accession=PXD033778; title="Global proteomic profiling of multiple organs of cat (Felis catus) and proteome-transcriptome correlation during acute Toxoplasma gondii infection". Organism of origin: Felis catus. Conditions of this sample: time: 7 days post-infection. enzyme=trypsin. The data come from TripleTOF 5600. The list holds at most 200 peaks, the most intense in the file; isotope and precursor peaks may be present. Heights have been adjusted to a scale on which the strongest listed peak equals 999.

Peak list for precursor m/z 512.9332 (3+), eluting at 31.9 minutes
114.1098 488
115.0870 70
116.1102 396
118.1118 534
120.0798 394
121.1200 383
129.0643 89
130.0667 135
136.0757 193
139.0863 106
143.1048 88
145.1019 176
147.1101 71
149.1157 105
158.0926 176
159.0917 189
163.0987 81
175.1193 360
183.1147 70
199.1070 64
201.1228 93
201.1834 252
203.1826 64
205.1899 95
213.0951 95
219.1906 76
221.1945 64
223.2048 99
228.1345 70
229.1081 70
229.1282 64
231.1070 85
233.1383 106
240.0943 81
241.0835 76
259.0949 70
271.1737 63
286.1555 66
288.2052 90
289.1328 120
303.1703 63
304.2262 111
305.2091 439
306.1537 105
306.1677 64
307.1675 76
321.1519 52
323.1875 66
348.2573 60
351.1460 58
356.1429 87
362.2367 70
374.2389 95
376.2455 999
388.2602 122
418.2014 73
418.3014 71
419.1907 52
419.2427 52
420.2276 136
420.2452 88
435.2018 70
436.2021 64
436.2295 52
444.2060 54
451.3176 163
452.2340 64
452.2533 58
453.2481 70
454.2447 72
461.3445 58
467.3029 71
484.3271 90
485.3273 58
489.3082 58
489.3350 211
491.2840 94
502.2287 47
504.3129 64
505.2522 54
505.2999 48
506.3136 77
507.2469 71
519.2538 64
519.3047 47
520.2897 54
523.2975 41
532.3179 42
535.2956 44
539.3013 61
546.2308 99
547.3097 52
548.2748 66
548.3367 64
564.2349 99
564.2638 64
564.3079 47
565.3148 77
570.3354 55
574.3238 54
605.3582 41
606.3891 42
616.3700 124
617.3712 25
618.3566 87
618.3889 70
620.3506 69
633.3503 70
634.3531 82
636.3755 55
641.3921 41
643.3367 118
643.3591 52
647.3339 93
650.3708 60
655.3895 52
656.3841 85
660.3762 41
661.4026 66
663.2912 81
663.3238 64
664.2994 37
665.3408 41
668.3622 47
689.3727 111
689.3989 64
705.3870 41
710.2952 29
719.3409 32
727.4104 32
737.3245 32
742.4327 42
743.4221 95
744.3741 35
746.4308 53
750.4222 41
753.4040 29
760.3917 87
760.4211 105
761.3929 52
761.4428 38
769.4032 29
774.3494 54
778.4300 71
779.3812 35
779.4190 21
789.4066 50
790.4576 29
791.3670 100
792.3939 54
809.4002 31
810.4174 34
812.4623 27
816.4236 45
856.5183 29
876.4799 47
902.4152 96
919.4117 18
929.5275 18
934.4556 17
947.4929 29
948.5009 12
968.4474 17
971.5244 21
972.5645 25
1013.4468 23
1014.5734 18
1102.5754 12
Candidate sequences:
1. (itraq8)-ALEQQVEEMR 99%
Modified residues: an iTRAQ 8-plex tag on the N-terminus; Calculated mass: 1535.7920 Da; Precursor mass error: -9.3 ppm; Intensity explained: 33%; Bond coverage: 9 of 9; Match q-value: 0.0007; Protein: Myosin heavy chain 10 (MYH10, A0ABI7Z1Y0); Position in protein: 1557-1566; Neutral mass: 1535.778 Da; Residues whose order the peaks leave open: none
Peaks accounted for:
175.1193  y1
306.1537  y2
435.2018  y3
564.2349  y4
663.3238  y5
791.3670  y6
919.4117  y7
376.2455  b1
489.3350  b2
746.4308  b4
158.0926  y1-NH3
289.1328  y2-NH3
546.2308  y4-H2O
774.3494  y6-NH3
902.4152  y7-NH3
348.2573  a1
461.3445  a2
305.2091  cleaved tag
114.1098  reporter
116.1102  reporter
118.1118  reporter
121.1200  reporter